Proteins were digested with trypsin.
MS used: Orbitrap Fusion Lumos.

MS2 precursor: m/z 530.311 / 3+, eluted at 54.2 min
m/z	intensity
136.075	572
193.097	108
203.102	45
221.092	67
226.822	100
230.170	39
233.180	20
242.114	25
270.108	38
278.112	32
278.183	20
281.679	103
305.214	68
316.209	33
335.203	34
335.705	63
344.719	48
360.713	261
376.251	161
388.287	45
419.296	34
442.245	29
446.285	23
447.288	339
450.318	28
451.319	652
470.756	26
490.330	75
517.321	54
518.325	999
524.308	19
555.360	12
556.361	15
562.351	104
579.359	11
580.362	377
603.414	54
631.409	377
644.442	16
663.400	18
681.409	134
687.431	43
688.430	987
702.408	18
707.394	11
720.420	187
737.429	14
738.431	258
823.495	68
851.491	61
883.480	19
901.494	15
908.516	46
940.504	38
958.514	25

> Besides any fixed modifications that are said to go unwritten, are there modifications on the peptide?
Yes. Reportable: a TMTpro tag on the N-terminus and a TMTpro tag on K10.

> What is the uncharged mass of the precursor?
The value is 1587.911 Da, the product of (m/z − 1.00728) and 3.

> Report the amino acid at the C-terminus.
K (lysine).

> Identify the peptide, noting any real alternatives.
{"(+304.21)-AAALGYGTEK(+304.21)": 0.99}

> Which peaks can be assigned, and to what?
451.319 = y1 | 580.362 = y2 | 681.409 = y3 | 738.431 = y4 | 901.494 = y5 | 958.514 = y6 | 376.251 = b1 | 447.288 = b2 | 518.325 = b3 | 631.409 = b4 | 688.430 = b5 | 851.491 = b6 | 908.516 = b7 | 562.351 = y2-H2O | 281.679 = y2-H2O++ | 663.400 = y3-H2O | 720.420 = y4-H2O | 360.713 = y4-H2O++ | 883.480 = y5-H2O | 442.245 = y5-H2O++ | 940.504 = y6-H2O | 470.756 = y6-H2O++ | 419.296 = a2 | 490.330 = a3 | 603.414 = a4 | 823.495 = a6 | 524.308 = parent-H2O+++ | 193.097 = internal-GY-CO | 221.092 = internal-GY | 278.112 = internal-GYG | 136.075 = Imm-Y | 305.214 = whole tag